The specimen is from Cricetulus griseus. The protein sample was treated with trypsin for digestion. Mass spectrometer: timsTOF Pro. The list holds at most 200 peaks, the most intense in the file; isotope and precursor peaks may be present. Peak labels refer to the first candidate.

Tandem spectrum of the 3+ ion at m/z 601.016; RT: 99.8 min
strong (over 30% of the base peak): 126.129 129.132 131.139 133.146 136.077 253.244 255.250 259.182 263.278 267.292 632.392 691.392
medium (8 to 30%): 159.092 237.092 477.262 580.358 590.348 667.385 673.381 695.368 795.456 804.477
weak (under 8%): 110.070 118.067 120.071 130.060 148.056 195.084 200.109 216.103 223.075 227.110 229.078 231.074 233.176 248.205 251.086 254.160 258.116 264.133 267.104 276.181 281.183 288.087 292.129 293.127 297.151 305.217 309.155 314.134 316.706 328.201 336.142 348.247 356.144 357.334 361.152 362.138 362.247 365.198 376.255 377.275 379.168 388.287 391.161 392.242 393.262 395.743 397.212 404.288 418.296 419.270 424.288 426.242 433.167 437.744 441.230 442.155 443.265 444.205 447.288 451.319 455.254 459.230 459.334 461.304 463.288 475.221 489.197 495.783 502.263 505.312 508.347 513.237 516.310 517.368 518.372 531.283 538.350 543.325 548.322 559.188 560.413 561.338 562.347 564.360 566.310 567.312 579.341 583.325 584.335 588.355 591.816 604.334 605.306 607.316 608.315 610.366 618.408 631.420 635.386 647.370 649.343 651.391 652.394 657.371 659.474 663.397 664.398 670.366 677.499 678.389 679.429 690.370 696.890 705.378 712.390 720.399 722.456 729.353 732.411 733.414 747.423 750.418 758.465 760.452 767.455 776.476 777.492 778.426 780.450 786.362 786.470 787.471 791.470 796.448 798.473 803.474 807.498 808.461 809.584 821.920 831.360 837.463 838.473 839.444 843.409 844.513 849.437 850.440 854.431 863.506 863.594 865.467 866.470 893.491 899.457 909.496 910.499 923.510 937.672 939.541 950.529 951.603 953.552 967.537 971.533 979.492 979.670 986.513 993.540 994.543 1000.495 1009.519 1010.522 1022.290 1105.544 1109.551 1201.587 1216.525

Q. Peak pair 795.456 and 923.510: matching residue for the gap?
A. Difference 128.054, in line with glutamine (Q) (residue mass 128.059).

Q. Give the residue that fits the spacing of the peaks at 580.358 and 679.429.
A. The gap is 99.071, which matches valine (V), residue mass 99.068.

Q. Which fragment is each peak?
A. 451.319 y1 +K[TMTpro]; 580.358 y2 +E; 679.429 y3 +V; 807.498 y4 +Q; 418.296 b1 +[TMTpro]-L; 517.368 b2 +V; 632.392 b3 +D; 795.456 b4 +Y; 923.510 b5 +Q; 562.347 y2-H2O; 767.455 a4; 136.077 Imm-Y; 126.129 reporter ion; 129.132 reporter ion; 131.139 reporter ion; 133.146 reporter ion; 518.372 b2 13C

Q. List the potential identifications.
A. [TMTpro]-LVDYQAQVEK[TMTpro]
Certainty: 99%

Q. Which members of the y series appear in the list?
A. y1, y2, y3 and y4.

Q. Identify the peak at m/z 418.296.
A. The signal at m/z 418.296 corresponds to b1, namely the first residue (L), charge 1+.

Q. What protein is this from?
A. Utrophin (Utrn, A0A8C2MXZ2), residues 1099 to 1108 (not unique: other genes encoding it, 1).